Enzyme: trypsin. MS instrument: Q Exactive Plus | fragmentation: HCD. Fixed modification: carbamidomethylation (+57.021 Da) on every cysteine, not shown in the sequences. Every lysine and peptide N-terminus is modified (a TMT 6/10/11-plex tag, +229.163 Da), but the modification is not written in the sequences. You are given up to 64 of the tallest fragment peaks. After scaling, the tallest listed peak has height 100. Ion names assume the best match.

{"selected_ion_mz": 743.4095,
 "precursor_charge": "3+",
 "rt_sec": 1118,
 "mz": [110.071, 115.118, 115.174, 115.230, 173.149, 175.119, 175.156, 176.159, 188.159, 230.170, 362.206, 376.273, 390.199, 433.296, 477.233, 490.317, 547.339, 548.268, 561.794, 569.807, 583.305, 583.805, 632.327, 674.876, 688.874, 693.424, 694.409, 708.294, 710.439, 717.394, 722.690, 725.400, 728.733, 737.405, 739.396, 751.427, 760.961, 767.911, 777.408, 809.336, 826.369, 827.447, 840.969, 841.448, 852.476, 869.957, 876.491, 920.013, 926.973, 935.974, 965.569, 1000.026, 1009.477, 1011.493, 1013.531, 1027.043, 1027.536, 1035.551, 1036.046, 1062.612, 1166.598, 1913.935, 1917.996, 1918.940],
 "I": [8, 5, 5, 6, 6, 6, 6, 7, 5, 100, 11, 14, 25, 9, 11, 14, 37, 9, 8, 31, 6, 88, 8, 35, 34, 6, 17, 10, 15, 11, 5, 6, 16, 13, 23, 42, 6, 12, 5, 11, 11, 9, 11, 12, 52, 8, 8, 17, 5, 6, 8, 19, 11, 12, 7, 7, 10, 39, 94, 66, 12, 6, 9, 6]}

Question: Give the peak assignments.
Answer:
376.273  y1
433.296  y2
490.317  y3
547.339  y4
694.409  y5
751.427  y6
852.476  y7
965.569  y8
1062.612  y9
710.439  y10^2
760.961  y11^2
840.969  y12^2
876.491  y13^2
920.013  y14^2
390.199  b1
477.233  b2
548.268  b3
708.294  b4
1166.598  b6
583.805  b6^2
632.327  b7^2
688.874  b8^2
739.396  b9^2
767.911  b10^2
841.448  b11^2
869.957  b12^2
926.973  b14^2
362.206  a1
737.405  prec-18^3
230.170  whole tag

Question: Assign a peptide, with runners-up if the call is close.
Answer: CSACTKPITGFGGGK
Est. probability: 0.99

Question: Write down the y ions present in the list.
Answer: y1, y2, y3, y4, y5, y6, y7, y8, y9, y10, y11, y12, y13 and y14.